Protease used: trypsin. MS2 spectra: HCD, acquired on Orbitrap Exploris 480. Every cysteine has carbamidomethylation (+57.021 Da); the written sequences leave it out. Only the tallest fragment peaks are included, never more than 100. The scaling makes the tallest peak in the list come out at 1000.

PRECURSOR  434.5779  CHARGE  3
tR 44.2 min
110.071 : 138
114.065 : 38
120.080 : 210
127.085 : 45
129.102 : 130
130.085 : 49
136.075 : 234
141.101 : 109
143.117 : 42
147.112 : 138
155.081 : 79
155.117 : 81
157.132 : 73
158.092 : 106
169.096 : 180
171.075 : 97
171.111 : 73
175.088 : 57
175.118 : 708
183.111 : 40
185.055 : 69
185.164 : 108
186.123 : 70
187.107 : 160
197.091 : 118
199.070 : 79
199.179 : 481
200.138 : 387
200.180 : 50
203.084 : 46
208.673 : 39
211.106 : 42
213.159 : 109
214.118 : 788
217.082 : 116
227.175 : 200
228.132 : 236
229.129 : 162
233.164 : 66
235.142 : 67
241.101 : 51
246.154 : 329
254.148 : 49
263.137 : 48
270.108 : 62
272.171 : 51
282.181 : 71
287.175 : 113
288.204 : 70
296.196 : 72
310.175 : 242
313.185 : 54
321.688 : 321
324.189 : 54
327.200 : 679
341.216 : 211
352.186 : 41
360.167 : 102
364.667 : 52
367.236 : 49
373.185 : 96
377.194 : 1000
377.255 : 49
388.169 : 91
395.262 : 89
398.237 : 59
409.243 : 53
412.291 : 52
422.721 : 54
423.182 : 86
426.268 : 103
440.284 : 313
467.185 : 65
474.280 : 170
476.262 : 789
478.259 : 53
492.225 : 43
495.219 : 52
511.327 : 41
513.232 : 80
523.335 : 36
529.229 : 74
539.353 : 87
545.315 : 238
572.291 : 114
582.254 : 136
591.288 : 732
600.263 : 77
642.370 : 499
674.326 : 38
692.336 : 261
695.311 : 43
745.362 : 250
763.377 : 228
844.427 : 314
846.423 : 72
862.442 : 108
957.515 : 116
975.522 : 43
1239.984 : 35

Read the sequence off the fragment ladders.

The neutral mass calculated from the precursor m/z 434.5779 and charge 3+ is 1300.712 Da.

Stepping through the y ions from the C-terminus, beginning from water plus a proton (19.018):
y1 175.118: +156.100 = R
y2 246.154: +71.036 = A
y3 377.194: +131.040 = M
y4 476.262: +99.068 = V
y5 591.288: +115.026 = D
y6 692.336: +101.048 = T
y7 763.377: +71.041 = A
y8 862.442: +99.065 = V
y9 975.522: +113.080 = L/I
Spacing between the final y ion and MH+: 326.20 = a gap, left open

From the N-terminus, the b series, with one proton (1.007) as its origin:
b2 214.118: +213.111 = a gap that fits G + R, or N + V (order open)
b3 327.200: +113.082 = L/I
b4 440.284: +113.084 = L/I
b5 539.353: +99.069 = V

So far the sequence reads [213.111 Da]LLVATDVMAR, with masses in place of the unread parts. L is written for L/I.

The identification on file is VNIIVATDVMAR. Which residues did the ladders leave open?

The gap of 213.111 is VN, calculated 213.111.
Whole peptide: calculated 1300.717 Da, measured 1300.712.

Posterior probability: 99%
Explained peaks: 175.12 is y1+; 246.15 is y2+; 377.19 is y3+; 476.26 is y4+; 591.29 is y5+; 692.34 is y6+; 763.38 is y7+; 862.44 is y8+; 975.52 is y9+; 214.12 is b2+; 327.20 is b3+; 440.28 is b4+; 539.35 is b5+; 158.09 is y1-NH3+; 229.13 is y2-NH3+; 360.17 is y3-NH3+; 674.33 is y6-H2O+; 745.36 is y7-H2O+; 373.19 is y7-H2O++; 844.43 is y8-H2O+; 422.72 is y8-H2O++; 957.52 is y9-H2O+; 197.09 is b2-NH3+; 310.18 is b3-NH3+; 186.12 is a2+; 412.29 is a4+; 143.12 is VA-CO internal; 171.11 is VA internal; 175.09 is MA-CO internal; 185.16 is IV-CO internal; 199.07 is TD-H2O internal; 199.18 is II-CO internal; 200.14 is NI-CO internal; 203.08 is MA internal; 213.16 is IV internal; 217.08 is TD internal; 227.18 is II internal; 228.13 is NI internal; 341.22 is NII internal; 200.18 is II-CO internal iso1